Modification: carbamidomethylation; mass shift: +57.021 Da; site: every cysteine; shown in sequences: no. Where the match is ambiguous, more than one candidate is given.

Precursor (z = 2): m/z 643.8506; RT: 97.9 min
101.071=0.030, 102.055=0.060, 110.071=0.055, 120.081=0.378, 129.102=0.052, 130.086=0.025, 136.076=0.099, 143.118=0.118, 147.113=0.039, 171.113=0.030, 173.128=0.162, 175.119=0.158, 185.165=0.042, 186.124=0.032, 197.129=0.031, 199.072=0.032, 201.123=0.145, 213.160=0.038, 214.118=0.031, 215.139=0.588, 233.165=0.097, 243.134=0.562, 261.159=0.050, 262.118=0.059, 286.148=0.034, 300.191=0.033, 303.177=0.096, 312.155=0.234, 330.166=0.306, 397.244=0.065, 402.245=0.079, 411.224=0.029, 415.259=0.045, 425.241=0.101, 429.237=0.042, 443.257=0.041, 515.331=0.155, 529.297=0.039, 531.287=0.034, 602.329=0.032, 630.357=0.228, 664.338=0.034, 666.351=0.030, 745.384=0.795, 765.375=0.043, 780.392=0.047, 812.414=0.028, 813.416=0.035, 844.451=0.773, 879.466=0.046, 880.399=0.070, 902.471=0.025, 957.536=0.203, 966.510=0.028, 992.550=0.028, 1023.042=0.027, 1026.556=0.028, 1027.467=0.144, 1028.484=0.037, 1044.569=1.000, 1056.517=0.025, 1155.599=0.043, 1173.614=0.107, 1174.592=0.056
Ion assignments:
175.119  y1
303.177  y2
402.245  y3
515.331  y4
630.357  y5
745.384  y6
844.451  y7
957.536  y8
1044.569  y9
1173.614  y10
243.134  b2
330.166  b3
286.148  y2-NH3
1026.556  y9-H2O
1155.599  y10-H2O
312.155  b3-H2O
425.241  b4-H2O
966.510  b9-H2O
215.139  a2
173.128  internal-SL-CO
185.165  internal-LV-CO
201.123  internal-SL
213.160  internal-LV
300.191  internal-SLV
429.237  internal-ESLV
101.071  immonium Q
102.055  immonium E
Ranked matches:
1) LESLVDDLVQR (99%)
Molecular formula: C55H95N15O20; Theoretical neutral mass: 1285.6878 Da; Share of listed intensity explained: 74%; Cleavages seen: 10 of 10; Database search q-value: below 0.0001; Neutral mass: 1285.687 Da; Stretches of unproven order: none

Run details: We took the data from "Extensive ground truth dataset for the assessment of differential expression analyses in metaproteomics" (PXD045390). Protease: trypsin. Measured on Orbitrap Exploris 480 (HCD).